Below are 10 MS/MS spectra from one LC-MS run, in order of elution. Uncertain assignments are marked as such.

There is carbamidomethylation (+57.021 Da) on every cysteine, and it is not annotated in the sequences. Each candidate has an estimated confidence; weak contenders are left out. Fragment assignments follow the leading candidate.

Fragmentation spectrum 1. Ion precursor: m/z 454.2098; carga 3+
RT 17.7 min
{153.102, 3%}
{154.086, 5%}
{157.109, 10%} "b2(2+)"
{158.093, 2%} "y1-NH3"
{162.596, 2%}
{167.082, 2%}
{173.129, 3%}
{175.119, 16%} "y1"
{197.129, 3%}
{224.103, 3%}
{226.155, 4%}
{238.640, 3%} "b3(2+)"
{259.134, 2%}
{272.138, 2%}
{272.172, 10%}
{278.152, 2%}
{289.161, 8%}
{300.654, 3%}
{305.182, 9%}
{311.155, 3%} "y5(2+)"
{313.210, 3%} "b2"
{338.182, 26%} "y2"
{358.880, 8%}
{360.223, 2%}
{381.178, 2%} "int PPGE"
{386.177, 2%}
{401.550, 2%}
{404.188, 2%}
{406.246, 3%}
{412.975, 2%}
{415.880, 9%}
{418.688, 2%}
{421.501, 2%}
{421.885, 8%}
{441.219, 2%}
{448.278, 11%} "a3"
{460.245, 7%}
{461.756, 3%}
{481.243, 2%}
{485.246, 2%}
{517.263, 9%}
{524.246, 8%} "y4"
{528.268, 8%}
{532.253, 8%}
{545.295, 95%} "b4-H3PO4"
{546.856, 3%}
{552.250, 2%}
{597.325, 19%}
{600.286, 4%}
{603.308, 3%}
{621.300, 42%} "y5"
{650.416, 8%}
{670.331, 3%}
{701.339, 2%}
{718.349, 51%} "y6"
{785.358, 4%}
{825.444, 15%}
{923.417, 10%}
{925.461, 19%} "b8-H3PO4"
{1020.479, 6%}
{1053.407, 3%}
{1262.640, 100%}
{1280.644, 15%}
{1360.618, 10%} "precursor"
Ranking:
- RRYS[+79.9663]PPGEYR - firm, 99%
Chemical formula: C56H86N19O19P; Protein: Zinc finger protein 318-like (LOC113113057, A0A6P6QNP3); Residues whose order the peaks leave open: G7-E8

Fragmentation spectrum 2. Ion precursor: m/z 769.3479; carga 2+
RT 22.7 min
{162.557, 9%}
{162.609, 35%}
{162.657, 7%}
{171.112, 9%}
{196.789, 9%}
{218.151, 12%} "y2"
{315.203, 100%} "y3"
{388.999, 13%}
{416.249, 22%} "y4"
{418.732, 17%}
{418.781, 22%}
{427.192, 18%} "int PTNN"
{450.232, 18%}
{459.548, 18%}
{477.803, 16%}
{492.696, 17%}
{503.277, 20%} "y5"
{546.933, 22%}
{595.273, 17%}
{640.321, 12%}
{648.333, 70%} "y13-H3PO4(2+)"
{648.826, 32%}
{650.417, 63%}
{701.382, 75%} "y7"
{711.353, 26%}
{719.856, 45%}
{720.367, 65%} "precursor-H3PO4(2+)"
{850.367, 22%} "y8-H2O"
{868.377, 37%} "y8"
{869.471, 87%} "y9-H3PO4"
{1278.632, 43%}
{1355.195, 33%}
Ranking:
- GSPTNNVS[+79.9663]PTSTPAK - firm, 99%
Chemical formula: C60H101N18O27P; Residues whose order the peaks leave open: G1-V7, P9-T10, A14-K15

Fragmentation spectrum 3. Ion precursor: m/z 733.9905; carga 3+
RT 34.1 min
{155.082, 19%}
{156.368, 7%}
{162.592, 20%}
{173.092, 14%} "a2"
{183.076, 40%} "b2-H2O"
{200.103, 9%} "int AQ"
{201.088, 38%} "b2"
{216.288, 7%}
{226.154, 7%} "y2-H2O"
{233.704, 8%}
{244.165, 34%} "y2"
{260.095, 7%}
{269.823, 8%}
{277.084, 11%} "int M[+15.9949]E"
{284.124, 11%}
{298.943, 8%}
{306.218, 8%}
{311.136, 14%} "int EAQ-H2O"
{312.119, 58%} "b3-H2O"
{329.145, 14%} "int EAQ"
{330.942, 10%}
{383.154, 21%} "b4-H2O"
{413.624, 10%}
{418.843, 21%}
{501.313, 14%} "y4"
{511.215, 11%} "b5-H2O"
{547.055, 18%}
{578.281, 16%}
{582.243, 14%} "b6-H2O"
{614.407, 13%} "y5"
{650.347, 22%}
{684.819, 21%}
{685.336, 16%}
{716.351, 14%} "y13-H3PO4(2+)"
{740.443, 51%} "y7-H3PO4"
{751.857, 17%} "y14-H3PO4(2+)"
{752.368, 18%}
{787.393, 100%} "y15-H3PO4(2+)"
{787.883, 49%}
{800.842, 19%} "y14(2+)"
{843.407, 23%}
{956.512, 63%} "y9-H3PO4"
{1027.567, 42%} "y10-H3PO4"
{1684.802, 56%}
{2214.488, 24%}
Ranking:
- EAEAQAAM[+15.9949]EQASEGS[+79.9663]LTRPK - firm, 98%
Chemical formula: C85H143N26O38PS; Residues whose order the peaks leave open: E1-A2, E3-A6, A7-S15, T17-R18, P19-K20

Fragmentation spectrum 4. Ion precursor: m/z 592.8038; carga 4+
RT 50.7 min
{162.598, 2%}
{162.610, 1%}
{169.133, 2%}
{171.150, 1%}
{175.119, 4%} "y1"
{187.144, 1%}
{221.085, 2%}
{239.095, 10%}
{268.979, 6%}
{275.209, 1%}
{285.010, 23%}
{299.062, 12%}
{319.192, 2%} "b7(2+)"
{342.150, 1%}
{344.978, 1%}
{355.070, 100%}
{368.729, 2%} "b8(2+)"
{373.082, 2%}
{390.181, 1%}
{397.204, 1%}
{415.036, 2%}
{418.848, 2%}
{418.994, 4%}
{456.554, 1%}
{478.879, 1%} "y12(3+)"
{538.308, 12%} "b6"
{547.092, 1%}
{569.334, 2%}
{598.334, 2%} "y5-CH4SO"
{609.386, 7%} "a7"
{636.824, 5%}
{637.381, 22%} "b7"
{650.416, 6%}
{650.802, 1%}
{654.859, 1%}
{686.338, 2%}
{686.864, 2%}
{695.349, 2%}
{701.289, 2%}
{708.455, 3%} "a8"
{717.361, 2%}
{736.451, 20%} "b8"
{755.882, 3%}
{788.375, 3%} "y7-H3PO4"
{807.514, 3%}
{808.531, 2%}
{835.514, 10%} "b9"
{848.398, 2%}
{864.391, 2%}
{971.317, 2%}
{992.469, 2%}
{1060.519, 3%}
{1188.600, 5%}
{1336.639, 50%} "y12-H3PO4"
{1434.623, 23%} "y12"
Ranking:
- RGPGLGVVVVPSVHQGS[+79.9663]PM[+15.9949]KDR - good, 85%
- RGPGLGVVVVPS[+79.9663]VHQGSPM[+15.9949]KDR - speculative, 5%
The doubt is over which residue is modified.
Chemical formula: C98H167N32O32PS; Protein: Tubulin-specific chaperone cofactor E-like protein (LOC113115128, A0A6P6QXJ6); Residues whose order the peaks leave open: R1-G6, P11-D21

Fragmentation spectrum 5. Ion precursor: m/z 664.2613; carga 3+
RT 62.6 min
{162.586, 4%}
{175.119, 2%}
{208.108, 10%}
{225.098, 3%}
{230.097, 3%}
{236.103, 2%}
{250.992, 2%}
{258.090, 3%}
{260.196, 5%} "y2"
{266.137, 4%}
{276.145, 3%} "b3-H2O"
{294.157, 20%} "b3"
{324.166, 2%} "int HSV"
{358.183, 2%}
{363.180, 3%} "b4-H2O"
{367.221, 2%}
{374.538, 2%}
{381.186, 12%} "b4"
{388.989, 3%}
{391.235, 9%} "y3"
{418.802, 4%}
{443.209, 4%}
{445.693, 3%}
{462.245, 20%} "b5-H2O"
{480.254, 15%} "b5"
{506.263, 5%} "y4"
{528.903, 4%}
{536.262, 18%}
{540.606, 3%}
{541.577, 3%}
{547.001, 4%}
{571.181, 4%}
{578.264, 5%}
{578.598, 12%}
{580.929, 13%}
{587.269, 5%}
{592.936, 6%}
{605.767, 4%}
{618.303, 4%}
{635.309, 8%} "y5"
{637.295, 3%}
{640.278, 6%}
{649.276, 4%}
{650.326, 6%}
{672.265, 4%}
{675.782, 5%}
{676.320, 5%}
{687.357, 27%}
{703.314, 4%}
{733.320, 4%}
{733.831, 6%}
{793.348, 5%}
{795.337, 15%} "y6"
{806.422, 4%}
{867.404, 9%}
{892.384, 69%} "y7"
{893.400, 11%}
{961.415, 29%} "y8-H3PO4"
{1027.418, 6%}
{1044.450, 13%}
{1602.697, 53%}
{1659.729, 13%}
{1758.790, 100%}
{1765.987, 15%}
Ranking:
- VGHSVSS[+79.9663]PTS[+79.9663]PCEDMIK - fair, 80%
- VGHSVS[+79.9663]SPTS[+79.9663]PCEDMIK - speculative, 10%
The doubt is over which residue is modified.
Protein: Phytanoyl-CoA hydroxylase-interacting protein-like isoform X1 (LOC113111938, A0A6P6QIE9)

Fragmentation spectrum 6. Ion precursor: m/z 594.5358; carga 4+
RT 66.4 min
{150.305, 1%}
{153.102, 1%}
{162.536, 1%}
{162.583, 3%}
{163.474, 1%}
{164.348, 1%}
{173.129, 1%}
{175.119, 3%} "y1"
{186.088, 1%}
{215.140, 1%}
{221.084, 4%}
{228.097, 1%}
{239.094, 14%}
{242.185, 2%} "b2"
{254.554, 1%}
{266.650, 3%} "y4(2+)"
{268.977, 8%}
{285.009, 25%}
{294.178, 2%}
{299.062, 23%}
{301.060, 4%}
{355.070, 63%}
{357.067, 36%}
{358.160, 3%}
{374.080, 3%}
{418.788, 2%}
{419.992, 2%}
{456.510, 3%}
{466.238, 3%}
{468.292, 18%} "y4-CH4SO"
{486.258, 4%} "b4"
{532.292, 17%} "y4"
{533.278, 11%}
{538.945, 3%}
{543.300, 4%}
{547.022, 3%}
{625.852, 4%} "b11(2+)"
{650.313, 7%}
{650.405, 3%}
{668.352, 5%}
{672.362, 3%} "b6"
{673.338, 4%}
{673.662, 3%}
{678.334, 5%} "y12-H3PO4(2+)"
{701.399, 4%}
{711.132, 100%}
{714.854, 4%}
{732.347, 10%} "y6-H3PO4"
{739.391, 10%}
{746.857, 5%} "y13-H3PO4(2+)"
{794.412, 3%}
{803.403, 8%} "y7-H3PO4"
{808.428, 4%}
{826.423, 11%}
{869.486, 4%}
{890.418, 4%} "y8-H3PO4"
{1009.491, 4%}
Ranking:
- KLEDVSIHSIQHSAS[+79.9663]MPLM[+15.9949]R - good, 85%
- KLEDVSIHSIQHS[+79.9663]ASMPLM[+15.9949]R - speculative, 5%
The doubt is over which residue is modified.
Chemical formula: C97H164N29O34PS2; Protein: Tumor protein D52-like isoform X2 (LOC113091845, A0A6P6NXB1); Residues whose order the peaks leave open: K1-L2, E3-D4, V5-S6, I7-Q11, H12-M16, P17-M19

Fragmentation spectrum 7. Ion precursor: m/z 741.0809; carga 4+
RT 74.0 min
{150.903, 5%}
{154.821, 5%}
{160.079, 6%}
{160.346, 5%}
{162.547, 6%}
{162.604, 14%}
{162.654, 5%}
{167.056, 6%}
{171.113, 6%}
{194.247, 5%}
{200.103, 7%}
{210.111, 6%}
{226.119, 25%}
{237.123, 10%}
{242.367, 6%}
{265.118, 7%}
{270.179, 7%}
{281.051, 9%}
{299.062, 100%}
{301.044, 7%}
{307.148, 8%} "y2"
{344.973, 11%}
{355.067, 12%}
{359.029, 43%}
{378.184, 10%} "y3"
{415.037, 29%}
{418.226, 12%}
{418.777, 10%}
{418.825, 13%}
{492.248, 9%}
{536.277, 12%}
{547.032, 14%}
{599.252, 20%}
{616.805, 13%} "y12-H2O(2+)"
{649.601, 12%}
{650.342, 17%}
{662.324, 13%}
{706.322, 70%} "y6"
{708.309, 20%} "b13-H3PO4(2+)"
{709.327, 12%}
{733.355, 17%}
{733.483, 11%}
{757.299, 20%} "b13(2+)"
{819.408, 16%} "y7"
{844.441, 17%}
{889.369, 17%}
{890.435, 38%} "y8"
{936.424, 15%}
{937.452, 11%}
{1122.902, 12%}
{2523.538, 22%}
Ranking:
- NFS[+79.9663]VGRQHTS[+79.9663]PAAPTTSTAALAQEACK - speculative, 35%
- NFSVGRQHT[+79.9663]S[+79.9663]PAAPTTSTAALAQEACK - speculative, 15%
- NFS[+79.9663]VGRQHT[+79.9663]SPAAPTTSTAALAQEACK - speculative, 5%
The doubt is over which residue is modified.

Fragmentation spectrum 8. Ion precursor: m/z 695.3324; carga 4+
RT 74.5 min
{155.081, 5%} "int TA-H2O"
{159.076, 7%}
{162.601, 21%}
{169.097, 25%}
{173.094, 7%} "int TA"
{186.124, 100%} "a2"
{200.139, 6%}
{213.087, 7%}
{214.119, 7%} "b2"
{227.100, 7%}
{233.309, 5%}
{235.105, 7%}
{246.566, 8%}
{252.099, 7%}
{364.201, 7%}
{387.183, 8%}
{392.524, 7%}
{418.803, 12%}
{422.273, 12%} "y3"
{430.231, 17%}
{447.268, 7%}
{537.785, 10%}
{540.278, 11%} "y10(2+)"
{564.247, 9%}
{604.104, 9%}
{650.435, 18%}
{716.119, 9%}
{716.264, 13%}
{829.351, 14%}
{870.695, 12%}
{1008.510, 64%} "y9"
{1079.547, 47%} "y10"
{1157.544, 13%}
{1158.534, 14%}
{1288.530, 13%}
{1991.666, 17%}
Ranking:
- NVADDYNHISGALNNTAADNNTAFKK - tentative, 60%

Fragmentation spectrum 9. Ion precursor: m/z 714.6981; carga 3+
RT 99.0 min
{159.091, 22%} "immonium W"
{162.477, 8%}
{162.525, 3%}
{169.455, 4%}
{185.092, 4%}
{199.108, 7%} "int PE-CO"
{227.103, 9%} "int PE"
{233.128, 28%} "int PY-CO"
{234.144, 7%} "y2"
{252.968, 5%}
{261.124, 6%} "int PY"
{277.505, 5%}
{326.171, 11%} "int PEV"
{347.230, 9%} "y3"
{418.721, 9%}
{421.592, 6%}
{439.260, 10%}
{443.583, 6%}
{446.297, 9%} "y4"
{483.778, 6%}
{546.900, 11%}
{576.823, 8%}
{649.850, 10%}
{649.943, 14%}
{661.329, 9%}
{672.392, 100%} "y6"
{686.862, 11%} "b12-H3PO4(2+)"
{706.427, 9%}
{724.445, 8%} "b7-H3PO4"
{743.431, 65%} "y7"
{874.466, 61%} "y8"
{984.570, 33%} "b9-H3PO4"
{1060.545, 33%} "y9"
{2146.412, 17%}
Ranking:
- RKSLVGT[+79.9663]PYWMAPEVISK - fair, 70%
- RKS[+79.9663]LVGTPYWMAPEVISK - speculative, 20%
The doubt is over which residue is modified.

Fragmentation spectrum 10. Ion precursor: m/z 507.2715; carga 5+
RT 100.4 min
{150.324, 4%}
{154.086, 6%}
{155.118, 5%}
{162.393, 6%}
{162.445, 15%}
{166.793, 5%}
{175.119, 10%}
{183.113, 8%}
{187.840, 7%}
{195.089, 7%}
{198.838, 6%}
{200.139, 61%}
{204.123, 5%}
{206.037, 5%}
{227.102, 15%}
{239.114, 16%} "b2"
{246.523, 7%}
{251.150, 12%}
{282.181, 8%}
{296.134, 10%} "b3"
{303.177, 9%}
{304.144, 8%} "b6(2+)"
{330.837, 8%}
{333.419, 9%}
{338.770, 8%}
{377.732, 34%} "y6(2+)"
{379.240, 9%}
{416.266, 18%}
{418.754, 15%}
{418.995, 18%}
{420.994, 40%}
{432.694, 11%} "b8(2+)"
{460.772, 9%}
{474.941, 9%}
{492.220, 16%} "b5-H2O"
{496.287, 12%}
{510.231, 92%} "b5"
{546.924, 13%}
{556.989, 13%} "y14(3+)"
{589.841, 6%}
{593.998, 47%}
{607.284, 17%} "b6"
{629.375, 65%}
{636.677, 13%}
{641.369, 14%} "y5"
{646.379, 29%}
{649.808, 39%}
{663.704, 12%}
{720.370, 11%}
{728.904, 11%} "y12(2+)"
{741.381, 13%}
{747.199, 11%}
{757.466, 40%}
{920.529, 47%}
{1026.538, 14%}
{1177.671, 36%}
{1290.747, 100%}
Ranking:
- THGVDPEQLVHHILSDLHQTKK - good, 90%
Chemical formula: C111H178N34O34; Protein: THUMP domain-containing protein 1 (thumpd1, A0A6P6J2P4); Residues whose order the peaks leave open: T1-H2, V4-D5, E7-Q8, L9-V10, H11-D16, H18-K22
Another precursor seems to contribute: NLLSVAYKNVIGAR/3 at m/z 506.63, with y1 = 175.119; y3 = 303.177; y6 = 629.375; y7 = 757.466; y8 = 920.529; y11 = 1177.671; y12 = 1290.747

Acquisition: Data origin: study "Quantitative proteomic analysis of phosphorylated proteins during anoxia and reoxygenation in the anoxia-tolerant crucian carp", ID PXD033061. The origin of the sample is Carassius carassius. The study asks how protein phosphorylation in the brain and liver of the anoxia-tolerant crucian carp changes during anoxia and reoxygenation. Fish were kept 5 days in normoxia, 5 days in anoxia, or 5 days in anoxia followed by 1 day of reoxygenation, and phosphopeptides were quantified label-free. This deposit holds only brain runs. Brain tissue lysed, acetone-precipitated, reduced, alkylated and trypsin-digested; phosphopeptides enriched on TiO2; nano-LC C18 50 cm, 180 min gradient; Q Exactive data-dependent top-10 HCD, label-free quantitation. Enzyme: trypsin. Instrument for these spectra: Q Exactive.